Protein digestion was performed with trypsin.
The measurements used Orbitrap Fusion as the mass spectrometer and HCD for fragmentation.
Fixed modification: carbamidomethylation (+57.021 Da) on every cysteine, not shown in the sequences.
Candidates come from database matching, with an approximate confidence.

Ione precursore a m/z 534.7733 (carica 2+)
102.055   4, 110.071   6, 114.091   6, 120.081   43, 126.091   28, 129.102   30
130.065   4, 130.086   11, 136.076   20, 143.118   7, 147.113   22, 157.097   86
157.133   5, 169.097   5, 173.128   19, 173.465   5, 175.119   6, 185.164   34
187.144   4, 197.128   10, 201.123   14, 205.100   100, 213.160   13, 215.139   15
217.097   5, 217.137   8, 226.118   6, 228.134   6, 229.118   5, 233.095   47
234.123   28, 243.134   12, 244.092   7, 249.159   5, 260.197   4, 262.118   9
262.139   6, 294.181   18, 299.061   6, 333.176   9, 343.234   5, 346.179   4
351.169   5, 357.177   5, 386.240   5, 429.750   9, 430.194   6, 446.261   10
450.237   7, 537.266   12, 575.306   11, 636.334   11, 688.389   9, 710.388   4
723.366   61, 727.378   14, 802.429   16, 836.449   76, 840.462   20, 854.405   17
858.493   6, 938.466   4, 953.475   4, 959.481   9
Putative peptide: TMISVNEFK
Match probability: 99%
Formula: C47H77N11O15S; Precursor error: -0.1 ppm; Bond coverage: 6 of 8; Neutral mass: 1067.532 Da; Stretches of unproven order: T1-M2, N6-E7
Fragment annotation:
102.055   4 <immonium E>, 110.071   6 <unknown>, 114.091   6 <unknown>, 120.081   43 <immonium F>, 126.091   28 <unknown>, 129.102   30 <y1-H2O>
130.065   4 <unknown>, 130.086   11 <y1-NH3>, 136.076   20 <unknown>, 143.118   7 <unknown>, 147.113   22 <y1>, 157.097   86 <unknown>
157.133   5 <unknown>, 169.097   5 <unknown>, 173.128   19 <internal IS-CO>, 173.465   5 <unknown>, 175.119   6 <unknown>, 185.164   34 <unknown>
187.144   4 <unknown>, 197.128   10 <unknown>, 201.123   14 <internal IS>, 205.100   100 <a2>, 213.160   13 <unknown>, 215.139   15 <unknown>
217.097   5 <unknown>, 217.137   8 <unknown>, 226.118   6 <unknown>, 228.134   6 <unknown>, 229.118   5 <unknown>, 233.095   47 <b2>
234.123   28 <unknown>, 243.134   12 <unknown>, 244.092   7 <internal NE>, 249.159   5 <unknown>, 260.197   4 <unknown>, 262.118   9 <unknown>
262.139   6 <unknown>, 294.181   18 <y2>, 299.061   6 <unknown>, 333.176   9 <unknown>, 343.234   5 <unknown>, 346.179   4 <b3>
351.169   5 <unknown>, 357.177   5 <unknown>, 386.240   5 <unknown>, 429.750   9 <unknown>, 430.194   6 <internal SVNE>, 446.261   10 <unknown>
450.237   7 <unknown>, 537.266   12 <y4>, 575.306   11 <unknown>, 636.334   11 <y5>, 688.389   9 <unknown>, 710.388   4 <unknown>
723.366   61 <y6>, 727.378   14 <unknown>, 802.429   16 <unknown>, 836.449   76 <y7>, 840.462   20 <unknown>, 854.405   17 <unknown>
858.493   6 <unknown>, 938.466   4 <unknown>, 953.475   4 <unknown>, 959.481   9 <unknown>